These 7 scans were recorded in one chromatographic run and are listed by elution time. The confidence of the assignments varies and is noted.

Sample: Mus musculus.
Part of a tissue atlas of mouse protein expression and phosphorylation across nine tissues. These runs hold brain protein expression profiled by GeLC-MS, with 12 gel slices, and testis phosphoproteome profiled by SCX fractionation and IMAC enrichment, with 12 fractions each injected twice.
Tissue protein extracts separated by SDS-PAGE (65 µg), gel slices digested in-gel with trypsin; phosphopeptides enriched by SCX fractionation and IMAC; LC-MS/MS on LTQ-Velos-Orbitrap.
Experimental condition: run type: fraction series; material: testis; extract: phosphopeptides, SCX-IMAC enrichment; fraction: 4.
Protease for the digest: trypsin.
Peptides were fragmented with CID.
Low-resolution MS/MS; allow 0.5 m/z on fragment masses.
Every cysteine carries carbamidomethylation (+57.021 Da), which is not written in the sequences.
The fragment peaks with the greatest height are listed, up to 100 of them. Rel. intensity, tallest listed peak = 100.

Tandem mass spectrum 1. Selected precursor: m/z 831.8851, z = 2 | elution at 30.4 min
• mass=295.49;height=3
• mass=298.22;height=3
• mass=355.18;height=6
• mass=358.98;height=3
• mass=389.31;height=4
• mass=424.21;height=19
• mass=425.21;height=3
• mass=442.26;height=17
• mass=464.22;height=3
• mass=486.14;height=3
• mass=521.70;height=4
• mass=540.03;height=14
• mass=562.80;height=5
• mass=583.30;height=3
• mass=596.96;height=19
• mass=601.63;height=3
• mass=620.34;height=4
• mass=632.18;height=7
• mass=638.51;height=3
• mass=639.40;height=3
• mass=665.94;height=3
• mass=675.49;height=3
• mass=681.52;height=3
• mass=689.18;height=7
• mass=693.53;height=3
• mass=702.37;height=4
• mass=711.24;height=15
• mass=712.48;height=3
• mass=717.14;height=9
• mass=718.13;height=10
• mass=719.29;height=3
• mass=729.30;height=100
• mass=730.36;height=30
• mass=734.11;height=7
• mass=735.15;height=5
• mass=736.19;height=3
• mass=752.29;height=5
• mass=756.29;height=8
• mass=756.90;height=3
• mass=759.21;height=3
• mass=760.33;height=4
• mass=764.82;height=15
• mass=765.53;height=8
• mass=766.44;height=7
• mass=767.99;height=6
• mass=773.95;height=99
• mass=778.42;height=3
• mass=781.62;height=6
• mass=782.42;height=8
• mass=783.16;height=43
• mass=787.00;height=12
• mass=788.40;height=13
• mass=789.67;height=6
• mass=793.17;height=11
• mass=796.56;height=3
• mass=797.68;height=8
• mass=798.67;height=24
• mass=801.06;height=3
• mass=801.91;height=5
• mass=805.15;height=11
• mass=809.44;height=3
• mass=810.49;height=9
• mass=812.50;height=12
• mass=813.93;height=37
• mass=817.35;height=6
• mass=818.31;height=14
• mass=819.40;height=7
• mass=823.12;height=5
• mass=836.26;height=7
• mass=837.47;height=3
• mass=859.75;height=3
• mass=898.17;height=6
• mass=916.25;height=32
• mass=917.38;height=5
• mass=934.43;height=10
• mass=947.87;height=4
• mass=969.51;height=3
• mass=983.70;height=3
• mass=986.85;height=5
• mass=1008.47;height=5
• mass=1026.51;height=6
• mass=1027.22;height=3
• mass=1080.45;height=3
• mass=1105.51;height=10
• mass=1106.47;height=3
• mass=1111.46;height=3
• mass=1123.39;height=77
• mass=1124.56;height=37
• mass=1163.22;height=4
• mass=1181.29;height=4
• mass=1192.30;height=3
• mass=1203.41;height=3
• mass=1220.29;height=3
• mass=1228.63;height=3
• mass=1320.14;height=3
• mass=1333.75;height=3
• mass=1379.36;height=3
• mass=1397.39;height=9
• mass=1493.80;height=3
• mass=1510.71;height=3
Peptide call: TPSSS[Phospho]PPVTPPASETK
Reliability: highly likely
Close rivals: TPS[Phospho]SSPPVTPPASETK - less likely
The peaks do not settle the modification site.
Calculated monoisotopic mass: 1661.7549 Da | Bond coverage: 6 of 15 | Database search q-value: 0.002 | Precursor neutral mass: 1661.756 Da
Ion assignments, taking the likeliest candidate: y7 = 729.30 | y11 = 1123.39 | prec-H3PO4²⁺ = 783.16 | y11 M+1 = 1124.56 | b9-H2O = 916.25 | y7 M+1 = 730.36 | y12-H3PO4²⁺ = 596.96 | b5-H3PO4 = 442.26 | y7-H2O = 711.24 | b5 = 540.03 | b9 = 934.43 | y11-H2O = 1105.51 | b7-NH3 = 717.14 | b14-H2O = 1397.39 | y6 = 632.18 | b9-H3PO4 = 836.26 | b7 = 734.11 | y10 = 1026.51 | b4-H2O = 355.18 | b9-H2O M+1 = 917.38 | y10-H2O = 1008.47 | y4 = 464.22

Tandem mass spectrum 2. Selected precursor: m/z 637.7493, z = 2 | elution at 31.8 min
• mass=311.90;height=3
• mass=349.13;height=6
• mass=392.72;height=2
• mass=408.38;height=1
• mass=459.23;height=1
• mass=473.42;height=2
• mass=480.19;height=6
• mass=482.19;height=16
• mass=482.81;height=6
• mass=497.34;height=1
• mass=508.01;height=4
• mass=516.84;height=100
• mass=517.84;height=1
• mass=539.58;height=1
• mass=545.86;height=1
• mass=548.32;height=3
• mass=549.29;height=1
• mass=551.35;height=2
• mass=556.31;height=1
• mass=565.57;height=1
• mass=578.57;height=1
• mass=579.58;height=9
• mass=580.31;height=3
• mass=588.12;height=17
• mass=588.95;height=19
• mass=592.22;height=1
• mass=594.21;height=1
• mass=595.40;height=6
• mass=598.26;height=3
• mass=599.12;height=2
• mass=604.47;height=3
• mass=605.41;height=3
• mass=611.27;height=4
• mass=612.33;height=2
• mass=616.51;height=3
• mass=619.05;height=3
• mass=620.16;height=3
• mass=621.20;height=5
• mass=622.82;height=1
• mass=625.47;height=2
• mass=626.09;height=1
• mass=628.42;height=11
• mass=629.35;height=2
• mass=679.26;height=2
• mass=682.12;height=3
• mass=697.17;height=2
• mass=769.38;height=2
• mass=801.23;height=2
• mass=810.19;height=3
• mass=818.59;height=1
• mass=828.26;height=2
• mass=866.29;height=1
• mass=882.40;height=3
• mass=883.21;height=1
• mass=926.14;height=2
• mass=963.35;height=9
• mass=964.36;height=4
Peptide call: GSS[Phospho]PPSAMMSSR
Reliability: almost certain
Calculated monoisotopic mass: 1273.4832 Da | Bond coverage: 6 of 11 | Precursor neutral mass: 1273.484 Da
Ion assignments: y10-H3PO4²⁺ = 516.84 | prec-H3PO4²⁺ = 588.95 | y9²⁺ = 482.19 | prec-H2O²⁺ = 628.42 | y9 = 963.35 | y4 = 480.19 | y3 = 349.13 | y5 = 611.27 | y9 M+1 = 964.36 | y6 = 682.12 | b3 = 311.90 | b8-H3PO4 = 697.17 | y7 = 769.38 | b9-H3PO4 = 828.26 | y5 M+1 = 612.33

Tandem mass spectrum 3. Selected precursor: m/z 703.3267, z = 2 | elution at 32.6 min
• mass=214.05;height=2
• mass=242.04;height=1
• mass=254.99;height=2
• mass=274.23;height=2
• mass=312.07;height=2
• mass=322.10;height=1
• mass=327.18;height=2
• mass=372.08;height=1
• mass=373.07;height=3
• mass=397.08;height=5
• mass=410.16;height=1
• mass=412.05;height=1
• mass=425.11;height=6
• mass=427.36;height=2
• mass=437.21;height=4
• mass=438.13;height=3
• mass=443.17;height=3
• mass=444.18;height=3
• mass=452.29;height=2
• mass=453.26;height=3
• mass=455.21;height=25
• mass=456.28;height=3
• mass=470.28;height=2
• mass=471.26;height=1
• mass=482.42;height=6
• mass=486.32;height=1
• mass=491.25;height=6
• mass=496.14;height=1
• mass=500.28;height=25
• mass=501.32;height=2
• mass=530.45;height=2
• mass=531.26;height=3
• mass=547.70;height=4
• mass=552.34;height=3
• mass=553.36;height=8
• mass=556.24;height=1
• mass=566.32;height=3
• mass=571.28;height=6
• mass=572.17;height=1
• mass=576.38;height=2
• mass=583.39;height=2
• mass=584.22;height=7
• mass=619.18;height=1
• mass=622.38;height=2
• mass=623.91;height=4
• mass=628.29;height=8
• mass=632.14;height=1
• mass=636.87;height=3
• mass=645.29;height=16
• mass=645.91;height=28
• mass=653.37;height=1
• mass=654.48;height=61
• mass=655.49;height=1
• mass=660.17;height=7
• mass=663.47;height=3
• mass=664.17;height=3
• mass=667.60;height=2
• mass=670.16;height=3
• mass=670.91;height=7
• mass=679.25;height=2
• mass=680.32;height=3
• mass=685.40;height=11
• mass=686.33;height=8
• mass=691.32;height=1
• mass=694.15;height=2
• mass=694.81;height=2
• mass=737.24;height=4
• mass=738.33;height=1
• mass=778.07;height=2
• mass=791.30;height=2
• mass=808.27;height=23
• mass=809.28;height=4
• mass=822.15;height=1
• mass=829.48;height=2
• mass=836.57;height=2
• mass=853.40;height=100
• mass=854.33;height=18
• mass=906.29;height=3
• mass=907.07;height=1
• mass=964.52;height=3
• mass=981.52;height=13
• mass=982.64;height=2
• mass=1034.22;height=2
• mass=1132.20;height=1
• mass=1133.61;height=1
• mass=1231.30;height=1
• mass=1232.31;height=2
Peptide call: SS[Phospho]GLQPQGAPEVR
Reliability: about even
Close rivals: S[Phospho]SGLQPQGAPEVR - about even
The peaks do not settle the modification site.
Precursor neutral mass: 1404.639 Da
Ion assignments, taking the likeliest candidate: y8 = 853.40 | prec-H3PO4²⁺ = 654.48 | y4 = 500.28 | b5-H3PO4 = 455.21 | b9-H3PO4 = 808.27 | y8 M+1 = 854.33 | y9 = 981.52 | y5-H2O or b5 = 553.36 | y6 = 628.29 | b4 = 425.11 | y5 = 571.28 | y9²⁺ = 491.25 | a4 = 397.08 | b9-H3PO4 M+1 = 809.28 | b8-H3PO4 = 737.24 | b7-H3PO4 = 680.32 | b5-H3PO4 M+1 = 456.28 | y9-NH3 = 964.52 | b6-H3PO4 = 552.34 | b9 = 906.29 | y4 M+1 = 501.32 | y11²⁺ = 576.38 | y9 M+1 = 982.64 | b3 = 312.07 | y8²⁺ = 427.36 | b4-H3PO4 = 327.18 | b3-H3PO4 = 214.05 | y5 M+1 = 572.17

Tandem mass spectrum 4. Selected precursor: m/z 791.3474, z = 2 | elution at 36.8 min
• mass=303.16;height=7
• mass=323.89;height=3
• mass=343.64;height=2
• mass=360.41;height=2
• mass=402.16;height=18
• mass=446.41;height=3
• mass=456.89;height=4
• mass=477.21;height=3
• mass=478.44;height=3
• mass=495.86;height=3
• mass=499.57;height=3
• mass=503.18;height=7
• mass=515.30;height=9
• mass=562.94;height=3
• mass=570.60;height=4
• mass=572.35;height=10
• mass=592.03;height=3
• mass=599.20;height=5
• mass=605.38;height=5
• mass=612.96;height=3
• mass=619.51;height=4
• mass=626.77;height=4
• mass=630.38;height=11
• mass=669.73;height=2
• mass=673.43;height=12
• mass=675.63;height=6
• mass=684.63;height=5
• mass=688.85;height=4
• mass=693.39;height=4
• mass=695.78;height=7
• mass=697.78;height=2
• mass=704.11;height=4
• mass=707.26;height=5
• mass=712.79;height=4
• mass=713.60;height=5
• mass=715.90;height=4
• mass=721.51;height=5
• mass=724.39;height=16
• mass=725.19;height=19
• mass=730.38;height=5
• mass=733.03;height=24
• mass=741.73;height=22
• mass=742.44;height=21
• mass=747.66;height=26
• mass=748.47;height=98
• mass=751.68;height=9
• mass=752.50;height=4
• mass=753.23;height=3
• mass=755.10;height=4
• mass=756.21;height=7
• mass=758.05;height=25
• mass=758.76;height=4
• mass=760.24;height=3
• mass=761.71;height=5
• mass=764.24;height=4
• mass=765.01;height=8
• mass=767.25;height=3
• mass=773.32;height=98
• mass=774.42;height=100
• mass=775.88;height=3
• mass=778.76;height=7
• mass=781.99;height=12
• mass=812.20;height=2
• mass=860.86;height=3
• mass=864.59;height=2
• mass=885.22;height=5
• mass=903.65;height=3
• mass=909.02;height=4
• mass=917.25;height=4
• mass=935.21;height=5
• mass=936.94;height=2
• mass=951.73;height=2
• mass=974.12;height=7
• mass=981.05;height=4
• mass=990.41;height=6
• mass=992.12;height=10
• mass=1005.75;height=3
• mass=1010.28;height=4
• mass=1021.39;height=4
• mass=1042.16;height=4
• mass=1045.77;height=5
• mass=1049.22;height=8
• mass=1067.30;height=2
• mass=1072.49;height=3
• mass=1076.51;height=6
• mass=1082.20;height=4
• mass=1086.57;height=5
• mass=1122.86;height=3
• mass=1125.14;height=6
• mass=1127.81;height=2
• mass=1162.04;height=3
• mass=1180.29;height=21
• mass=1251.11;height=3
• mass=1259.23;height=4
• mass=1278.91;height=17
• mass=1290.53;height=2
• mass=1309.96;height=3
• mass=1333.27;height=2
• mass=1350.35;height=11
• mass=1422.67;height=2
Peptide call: [Gln->pyro-Glu]-QPS[Phospho]DTSETTGLVQR
Reliability: more likely than not
Close rivals: [Gln->pyro-Glu]-QPSDT[Phospho]SETTGLVQR - less likely
The peaks do not settle the modification site.
Precursor neutral mass: 1580.680 Da
Ion assignments, taking the likeliest candidate: y7 = 774.42 | b11 = 1180.29 | prec-H3PO4²⁺ = 742.44 | y3 = 402.16 | y6 = 673.43 | y5 = 572.35 | y4 = 515.30 | y2 = 303.16 | y9 = 990.41 | b9 = 1010.28 | b10 = 1067.30

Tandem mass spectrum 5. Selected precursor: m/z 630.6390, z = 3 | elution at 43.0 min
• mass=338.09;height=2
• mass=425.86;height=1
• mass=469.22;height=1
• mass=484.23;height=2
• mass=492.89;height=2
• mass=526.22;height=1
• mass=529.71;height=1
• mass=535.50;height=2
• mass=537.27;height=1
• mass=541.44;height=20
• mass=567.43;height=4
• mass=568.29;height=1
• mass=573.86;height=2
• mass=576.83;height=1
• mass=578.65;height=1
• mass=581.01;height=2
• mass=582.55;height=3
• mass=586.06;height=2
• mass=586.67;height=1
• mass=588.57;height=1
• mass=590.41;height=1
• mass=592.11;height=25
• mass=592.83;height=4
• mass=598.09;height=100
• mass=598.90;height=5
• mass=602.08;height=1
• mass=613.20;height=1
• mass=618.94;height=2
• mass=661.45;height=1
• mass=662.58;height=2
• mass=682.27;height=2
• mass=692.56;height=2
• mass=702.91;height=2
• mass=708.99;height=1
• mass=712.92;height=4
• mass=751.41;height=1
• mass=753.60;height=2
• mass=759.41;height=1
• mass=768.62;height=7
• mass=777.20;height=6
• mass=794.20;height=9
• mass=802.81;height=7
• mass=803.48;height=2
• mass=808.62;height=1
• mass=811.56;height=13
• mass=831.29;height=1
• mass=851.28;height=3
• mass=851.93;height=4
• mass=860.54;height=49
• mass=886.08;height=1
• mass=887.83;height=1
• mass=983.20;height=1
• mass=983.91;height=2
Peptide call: GIS[Phospho]QTNLITTVT[Phospho]PEKK
Reliability: more likely than not
Close rivals: GIS[Phospho]QTNLIT[Phospho]TVTPEKK - less likely; GIS[Phospho]QTNLITT[Phospho]VTPEKK - less likely
The peaks do not settle the modification site.
Precursor neutral mass: 1888.895 Da
Ion assignments, taking the likeliest candidate: prec-H3PO4³⁺ = 598.09 | y14²⁺ = 860.54 | y14-H3PO4³⁺ = 541.44 | y14-H3PO4²⁺ = 811.56 | b7 = 794.20 | y12²⁺ = 712.92 | y11²⁺ = 662.58 | y4-NH3 = 484.23 | b3 = 338.09

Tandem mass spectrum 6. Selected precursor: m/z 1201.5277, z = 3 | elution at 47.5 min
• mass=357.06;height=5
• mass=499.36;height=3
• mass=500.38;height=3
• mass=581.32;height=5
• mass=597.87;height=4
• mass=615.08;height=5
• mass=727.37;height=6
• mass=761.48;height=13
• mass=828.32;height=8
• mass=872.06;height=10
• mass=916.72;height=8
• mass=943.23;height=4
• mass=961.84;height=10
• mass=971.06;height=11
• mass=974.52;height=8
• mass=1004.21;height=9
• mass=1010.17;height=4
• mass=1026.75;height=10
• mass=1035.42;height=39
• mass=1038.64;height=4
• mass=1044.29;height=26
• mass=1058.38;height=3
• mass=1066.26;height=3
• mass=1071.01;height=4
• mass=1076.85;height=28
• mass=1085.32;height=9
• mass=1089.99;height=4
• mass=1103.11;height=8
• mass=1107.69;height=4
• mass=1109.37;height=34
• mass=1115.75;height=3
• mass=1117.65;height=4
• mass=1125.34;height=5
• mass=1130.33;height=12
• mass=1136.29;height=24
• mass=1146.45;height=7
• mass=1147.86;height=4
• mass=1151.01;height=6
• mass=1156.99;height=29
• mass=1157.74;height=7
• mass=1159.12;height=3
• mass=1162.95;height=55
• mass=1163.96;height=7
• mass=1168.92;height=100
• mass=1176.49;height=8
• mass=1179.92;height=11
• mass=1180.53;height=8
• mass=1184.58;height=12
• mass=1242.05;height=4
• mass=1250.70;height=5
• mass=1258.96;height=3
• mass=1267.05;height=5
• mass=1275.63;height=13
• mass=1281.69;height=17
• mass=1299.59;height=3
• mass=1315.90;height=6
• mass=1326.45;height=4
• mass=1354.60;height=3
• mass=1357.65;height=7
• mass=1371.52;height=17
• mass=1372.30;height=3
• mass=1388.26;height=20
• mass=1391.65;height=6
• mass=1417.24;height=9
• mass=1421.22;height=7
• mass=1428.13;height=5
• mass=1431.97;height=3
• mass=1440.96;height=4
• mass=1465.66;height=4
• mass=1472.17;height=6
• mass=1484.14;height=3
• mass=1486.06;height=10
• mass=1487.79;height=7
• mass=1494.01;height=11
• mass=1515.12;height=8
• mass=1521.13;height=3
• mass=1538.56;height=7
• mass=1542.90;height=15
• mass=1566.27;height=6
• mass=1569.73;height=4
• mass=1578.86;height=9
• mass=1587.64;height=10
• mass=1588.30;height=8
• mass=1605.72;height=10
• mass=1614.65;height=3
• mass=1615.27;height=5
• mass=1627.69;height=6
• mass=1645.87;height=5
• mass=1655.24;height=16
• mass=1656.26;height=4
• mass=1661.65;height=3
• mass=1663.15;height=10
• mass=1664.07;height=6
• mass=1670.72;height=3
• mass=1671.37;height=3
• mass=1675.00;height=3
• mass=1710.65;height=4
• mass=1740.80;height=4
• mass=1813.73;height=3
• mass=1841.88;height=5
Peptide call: EM[Oxidation]PGSNIES[Phospho]S[Phospho]PEVEERPAVLSALDQSQSQPSK
Reliability: highly likely
Calculated monoisotopic mass: 3601.5532 Da | Bond coverage: 12 of 31 | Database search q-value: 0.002 | Precursor neutral mass: 3601.561 Da
Ion assignments: prec-H3PO4³⁺ = 1168.92 | y19²⁺ = 1035.42 | y30³⁺ = 1109.37 | y23²⁺ = 1281.69 | y30-NH3²⁺ or y30-H2O²⁺ = 1655.24 | y7 = 761.48 | y12 = 1275.63 | y18²⁺ = 971.06 | y26²⁺ = 1486.06 | y19-H2O²⁺ = 1026.75 | b29-H3PO4²⁺ = 1587.64 | y20²⁺ = 1085.32 | y16²⁺ = 828.32 | b16²⁺ = 974.52 | y14 = 1487.79 | b24²⁺ = 1357.65 | y29-H3PO4²⁺ = 1566.27 | b7-H2O = 727.37 | y10 = 1117.65 | b21-H3PO4²⁺ = 1159.12 | b20-H3PO4²⁺ = 1115.75

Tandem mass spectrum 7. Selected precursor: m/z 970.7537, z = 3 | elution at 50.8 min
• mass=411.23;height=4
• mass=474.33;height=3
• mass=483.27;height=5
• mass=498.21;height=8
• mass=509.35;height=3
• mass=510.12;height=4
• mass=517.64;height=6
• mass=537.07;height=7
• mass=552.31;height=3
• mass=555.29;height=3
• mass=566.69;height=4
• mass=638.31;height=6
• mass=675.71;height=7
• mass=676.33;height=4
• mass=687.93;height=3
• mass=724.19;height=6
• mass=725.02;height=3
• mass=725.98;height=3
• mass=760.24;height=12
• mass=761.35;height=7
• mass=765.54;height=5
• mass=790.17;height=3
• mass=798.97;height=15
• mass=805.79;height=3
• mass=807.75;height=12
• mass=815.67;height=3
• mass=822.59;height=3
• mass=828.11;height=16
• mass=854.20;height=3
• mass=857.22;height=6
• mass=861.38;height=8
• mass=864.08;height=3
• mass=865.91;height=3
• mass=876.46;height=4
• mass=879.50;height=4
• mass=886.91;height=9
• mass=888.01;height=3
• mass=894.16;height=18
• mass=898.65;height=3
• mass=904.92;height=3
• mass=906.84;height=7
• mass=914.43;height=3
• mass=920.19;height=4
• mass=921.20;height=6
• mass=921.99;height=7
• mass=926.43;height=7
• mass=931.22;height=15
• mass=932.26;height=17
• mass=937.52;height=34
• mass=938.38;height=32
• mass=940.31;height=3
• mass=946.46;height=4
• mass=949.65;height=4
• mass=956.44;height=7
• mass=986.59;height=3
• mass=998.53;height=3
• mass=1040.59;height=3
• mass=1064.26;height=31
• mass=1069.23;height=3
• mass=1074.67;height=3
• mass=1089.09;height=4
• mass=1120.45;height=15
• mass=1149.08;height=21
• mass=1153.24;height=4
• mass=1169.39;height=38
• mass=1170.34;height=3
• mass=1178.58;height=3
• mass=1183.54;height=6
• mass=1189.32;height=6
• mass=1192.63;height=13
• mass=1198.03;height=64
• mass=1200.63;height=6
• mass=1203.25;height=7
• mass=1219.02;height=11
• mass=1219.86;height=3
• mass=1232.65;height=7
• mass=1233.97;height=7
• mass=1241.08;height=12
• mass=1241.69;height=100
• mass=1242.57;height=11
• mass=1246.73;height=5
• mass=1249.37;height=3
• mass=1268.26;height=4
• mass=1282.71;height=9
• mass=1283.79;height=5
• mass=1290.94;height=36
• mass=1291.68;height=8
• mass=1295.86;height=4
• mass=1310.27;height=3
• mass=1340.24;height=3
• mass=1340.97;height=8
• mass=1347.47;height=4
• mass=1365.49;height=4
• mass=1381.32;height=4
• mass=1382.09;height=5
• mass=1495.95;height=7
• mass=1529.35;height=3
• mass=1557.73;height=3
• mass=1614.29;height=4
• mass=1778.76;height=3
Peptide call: ETVVSGPLGVEDIS[Phospho]PSMS[Phospho]PDDKSFTR
Reliability: highly likely
Calculated monoisotopic mass: 2909.2443 Da | Bond coverage: 11 of 25 | Precursor neutral mass: 2909.239 Da
Ion assignments: y22²⁺ = 1241.69 | y21²⁺ = 1198.03 | y20²⁺ = 1169.39 | y23²⁺ = 1290.94 | y18²⁺ = 1064.26 | y21-H3PO4²⁺ = 1149.08 | y24³⁺ = 894.16 | y22³⁺ = 828.11 | y13-H2O²⁺ or y21³⁺ = 798.97 | y20-H3PO4²⁺ = 1120.45 | y13²⁺ = 807.75 | b5-H2O = 498.21 | b12 = 1183.54 | y5 = 638.31 | b4-H2O = 411.23 | y4 = 510.12 | b17 = 1778.76 | b6-H2O = 555.29